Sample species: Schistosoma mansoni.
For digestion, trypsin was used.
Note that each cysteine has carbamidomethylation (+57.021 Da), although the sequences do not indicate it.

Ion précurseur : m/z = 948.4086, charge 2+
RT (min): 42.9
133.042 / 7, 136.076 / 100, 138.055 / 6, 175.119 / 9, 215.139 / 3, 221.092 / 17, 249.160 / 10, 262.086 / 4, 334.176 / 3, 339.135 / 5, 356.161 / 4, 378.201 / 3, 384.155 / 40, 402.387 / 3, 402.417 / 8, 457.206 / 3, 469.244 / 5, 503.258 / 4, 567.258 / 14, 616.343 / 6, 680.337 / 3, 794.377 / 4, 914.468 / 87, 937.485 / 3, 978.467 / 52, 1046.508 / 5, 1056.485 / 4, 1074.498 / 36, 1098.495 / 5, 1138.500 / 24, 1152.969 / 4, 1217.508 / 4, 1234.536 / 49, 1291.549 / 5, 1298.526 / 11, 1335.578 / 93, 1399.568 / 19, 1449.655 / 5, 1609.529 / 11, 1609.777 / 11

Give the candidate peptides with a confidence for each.
#1 YGYITCCPSNLGTSM[Oxidation]R [99%]

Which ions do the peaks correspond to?
| m/z | ion |
|---|---|
| 133.04 | immonium C(cam) |
| 136.08 | immonium Y |
| 175.12 | y1 |
| 215.14 | internal-IT |
| 221.09 | b2 |
| 262.09 | internal-TC |
| 334.18 | internal-GYI |
| 356.16 | a3 |
| 378.20 | internal-YIT |
| 384.16 | b3 |
| 503.26 | y5-CH4SO |
| 567.26 | y5 |
| 616.34 | y6-CH4SO |
| 680.34 | y6 |
| 794.38 | y7 |
| 914.47 | y9-CH4SO |
| 978.47 | y9 |
| 1074.50 | y10-CH4SO |
| 1138.50 | y10 |
| 1234.54 | y11-CH4SO |
| 1298.53 | y11 |
| 1335.58 | y12-CH4SO |
| 1399.57 | y12 |

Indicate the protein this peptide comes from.
Taurocyamine kinase (Smp_194770, P16641), residues 655 to 670; number of other genes with the same peptide: 1.

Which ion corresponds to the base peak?
The ion immonium Y accounts for m/z 136.076: the immonium ion of tyrosine.

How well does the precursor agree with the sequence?
The theoretical m/z is 948.4079, which gives an error of +0.8 ppm.

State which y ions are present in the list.
y1, y5, y6, y7, y9, y10, y11 and y12.